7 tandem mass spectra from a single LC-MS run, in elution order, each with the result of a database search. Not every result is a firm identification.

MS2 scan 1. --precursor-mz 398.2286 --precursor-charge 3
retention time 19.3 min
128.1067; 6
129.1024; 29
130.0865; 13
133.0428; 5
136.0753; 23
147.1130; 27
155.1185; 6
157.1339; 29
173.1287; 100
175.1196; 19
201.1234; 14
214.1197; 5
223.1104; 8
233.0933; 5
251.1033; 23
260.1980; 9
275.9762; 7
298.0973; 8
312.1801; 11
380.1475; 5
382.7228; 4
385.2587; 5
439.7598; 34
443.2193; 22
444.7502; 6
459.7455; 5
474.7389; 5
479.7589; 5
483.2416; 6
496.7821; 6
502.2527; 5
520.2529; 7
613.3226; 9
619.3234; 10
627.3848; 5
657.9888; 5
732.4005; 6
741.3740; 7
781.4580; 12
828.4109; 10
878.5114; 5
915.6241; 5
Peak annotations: 147.1130 [y1] | 260.1980 [y2] | 781.4580 [y7] | 878.5114 [y8] | 439.7598 [y8^2+] | 496.7821 [y9^2+] | 201.1234 [b2] | 129.1024 [y1-H2O] | 130.0865 [y1-NH3] | 382.7228 [y7-NH3^2+] | 173.1287 [a2] | 214.1197 [VN internal] | 520.2529 [PGEHV internal] | 619.3234 [PGEHVV internal]
Assignment: TVNPGEHVVIK [0.90]
Error: +2.3 ppm | Bond coverage: 5 of 10 | Order taken from the database: T1-V2, G5-V9

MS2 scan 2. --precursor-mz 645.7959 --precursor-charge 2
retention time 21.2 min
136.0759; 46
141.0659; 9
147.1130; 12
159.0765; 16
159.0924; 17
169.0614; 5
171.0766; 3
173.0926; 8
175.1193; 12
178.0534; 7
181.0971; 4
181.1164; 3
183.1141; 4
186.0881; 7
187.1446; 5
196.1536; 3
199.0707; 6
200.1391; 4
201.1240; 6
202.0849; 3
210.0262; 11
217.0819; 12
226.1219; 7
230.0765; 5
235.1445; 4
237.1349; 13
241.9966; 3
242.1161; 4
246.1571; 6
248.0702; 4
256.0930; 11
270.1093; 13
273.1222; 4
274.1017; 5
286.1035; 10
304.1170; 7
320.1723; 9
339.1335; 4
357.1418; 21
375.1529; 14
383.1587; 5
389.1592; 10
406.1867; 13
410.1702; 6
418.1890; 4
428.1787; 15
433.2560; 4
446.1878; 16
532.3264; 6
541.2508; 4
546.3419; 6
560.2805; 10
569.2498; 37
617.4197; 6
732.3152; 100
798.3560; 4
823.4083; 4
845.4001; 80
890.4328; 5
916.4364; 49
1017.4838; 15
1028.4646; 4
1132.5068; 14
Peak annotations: -
Assignment: no reliable match

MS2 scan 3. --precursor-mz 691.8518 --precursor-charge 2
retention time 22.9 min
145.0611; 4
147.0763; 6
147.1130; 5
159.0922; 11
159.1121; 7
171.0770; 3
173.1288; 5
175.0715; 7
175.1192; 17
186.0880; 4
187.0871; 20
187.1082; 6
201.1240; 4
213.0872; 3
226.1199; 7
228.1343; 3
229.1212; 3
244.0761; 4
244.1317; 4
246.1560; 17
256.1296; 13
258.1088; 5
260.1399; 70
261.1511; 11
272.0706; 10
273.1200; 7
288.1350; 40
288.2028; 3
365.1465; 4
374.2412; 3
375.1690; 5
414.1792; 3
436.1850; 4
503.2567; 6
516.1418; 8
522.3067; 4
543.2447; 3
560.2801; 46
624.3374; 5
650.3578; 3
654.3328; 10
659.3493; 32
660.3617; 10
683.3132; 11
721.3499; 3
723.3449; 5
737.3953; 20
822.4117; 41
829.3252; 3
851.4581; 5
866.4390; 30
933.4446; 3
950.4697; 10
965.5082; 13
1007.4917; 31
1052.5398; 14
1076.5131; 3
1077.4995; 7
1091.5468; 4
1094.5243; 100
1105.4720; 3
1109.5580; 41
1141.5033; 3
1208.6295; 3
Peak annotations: -
Assignment: no peptide assigned

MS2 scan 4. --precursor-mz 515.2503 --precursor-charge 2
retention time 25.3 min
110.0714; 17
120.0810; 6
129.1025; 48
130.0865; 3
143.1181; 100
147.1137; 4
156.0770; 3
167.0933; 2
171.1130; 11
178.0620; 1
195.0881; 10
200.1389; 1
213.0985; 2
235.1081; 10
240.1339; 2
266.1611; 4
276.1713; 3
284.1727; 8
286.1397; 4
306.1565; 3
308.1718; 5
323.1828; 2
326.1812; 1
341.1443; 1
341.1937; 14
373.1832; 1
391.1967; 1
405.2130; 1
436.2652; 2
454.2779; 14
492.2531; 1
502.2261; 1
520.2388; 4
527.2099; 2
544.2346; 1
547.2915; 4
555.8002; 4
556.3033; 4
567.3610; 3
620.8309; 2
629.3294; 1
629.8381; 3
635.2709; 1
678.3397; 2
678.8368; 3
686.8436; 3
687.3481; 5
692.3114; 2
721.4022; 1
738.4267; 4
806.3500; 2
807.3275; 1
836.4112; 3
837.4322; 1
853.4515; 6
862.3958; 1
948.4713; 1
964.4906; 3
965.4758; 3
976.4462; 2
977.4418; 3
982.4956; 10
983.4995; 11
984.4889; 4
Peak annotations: -
Assignment: unknown

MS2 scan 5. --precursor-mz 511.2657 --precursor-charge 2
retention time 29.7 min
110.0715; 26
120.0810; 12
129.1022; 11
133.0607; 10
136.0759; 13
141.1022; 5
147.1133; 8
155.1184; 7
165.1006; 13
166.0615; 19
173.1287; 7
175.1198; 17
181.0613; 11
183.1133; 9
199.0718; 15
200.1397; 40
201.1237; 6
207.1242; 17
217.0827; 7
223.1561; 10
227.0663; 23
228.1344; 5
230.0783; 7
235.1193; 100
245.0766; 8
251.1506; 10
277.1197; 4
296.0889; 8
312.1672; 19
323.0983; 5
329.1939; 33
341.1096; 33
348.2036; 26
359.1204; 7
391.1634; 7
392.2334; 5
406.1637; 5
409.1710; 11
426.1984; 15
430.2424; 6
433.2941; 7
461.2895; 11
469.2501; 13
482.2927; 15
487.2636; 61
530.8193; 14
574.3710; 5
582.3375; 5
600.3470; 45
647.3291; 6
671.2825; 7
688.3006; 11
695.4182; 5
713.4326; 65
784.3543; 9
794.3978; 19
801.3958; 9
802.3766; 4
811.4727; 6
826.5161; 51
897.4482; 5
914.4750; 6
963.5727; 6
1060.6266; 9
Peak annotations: 147.1133 [y1] | 647.3291 [y5] | 794.3978 [y6] | 228.1344 [b2] | 129.1022 [y1-H2O] | 200.1397 [a2] | 120.0810 [imm. F]
Assignment: NIFEEIEK [0.35]; else something unlisted [0.65]
Apparently also in the isolation window: EDNIPHIIIGTPGR, 3+, precursor 511.28. Ions: 175.1198 [y1] | 245.0766 [b2] | 329.1939 [y3] | 359.1204 [b3] | 430.2424 [y4] | 487.2636 [y5] | 600.3470 [y6] | 713.4326 [y7] | 826.5161 [y8] | 963.5727 [y9] | 1060.6266 [y10]

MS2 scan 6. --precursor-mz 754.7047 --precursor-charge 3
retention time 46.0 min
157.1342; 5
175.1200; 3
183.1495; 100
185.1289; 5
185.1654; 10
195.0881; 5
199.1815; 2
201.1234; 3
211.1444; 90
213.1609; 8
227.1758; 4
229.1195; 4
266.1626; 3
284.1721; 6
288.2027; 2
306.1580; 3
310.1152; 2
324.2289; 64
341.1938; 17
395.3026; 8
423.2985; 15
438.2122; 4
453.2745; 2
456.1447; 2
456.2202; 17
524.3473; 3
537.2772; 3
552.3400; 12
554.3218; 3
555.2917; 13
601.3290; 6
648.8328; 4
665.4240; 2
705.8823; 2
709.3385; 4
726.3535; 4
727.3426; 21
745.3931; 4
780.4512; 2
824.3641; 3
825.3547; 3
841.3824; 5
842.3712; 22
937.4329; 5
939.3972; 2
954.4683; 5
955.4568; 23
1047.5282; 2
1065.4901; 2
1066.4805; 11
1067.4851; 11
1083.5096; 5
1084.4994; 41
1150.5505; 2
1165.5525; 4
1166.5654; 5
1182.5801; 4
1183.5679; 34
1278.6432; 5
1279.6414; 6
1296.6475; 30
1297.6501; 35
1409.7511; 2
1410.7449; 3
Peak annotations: -
Assignment: no confident match

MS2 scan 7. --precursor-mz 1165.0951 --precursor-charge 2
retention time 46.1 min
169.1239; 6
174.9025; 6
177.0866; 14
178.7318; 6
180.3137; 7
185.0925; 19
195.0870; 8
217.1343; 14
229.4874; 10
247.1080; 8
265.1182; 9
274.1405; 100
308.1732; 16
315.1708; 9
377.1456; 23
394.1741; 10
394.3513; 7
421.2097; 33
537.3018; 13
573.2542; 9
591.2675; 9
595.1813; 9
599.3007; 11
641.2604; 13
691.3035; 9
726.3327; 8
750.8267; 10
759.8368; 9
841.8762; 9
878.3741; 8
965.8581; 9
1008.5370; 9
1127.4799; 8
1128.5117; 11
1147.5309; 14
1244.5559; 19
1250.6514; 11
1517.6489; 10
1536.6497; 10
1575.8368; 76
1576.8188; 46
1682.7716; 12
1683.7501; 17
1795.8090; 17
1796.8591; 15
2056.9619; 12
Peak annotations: 537.3018 [y4] | 1008.5370 [y8] | 1250.6514 [y10] | 1575.8368 [y13] | 265.1182 [b2] | 641.2604 [b5] | 247.1080 [b2-H2O] | 394.1741 [b3-H2O] | 377.1456 [FND internal]
Assignment: YTFNDLPDLLEQETINYIK [0.85]; else something unlisted [0.15]
Error: +9.9 ppm | Bond coverage: 6 of 18 | Order taken from the database: Y1-T2, F3-D5, P7-L9, L10-E11, Q12-I15, N16-K19

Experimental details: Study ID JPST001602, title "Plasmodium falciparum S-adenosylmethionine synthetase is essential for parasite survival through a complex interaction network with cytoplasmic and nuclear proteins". The study characterises S-adenosylmethionine synthetase (PfSAMS) of Plasmodium falciparum with a conditional knockdown and proximity-dependent biotin identification (BioID). Parasite lines expressing PfSAMS fused to GFP-BirA were biotin-labelled, and biotinylated proteins from schizonts or gametocytes were enriched on streptavidin and compared with controls to define the PfSAMS interaction network. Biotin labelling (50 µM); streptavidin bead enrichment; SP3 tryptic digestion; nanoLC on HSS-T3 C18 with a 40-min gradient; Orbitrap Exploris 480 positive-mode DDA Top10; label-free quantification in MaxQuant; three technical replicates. Sample conditions: organism: Plasmodium falciparum; strain: NF54; extract: streptavidin pull-down of biotinylated proteins; method: nanoLC-MS/MS Orbitrap Exploris 480 DDA positive mode. Digested with trypsin. The fragments were produced by HCD.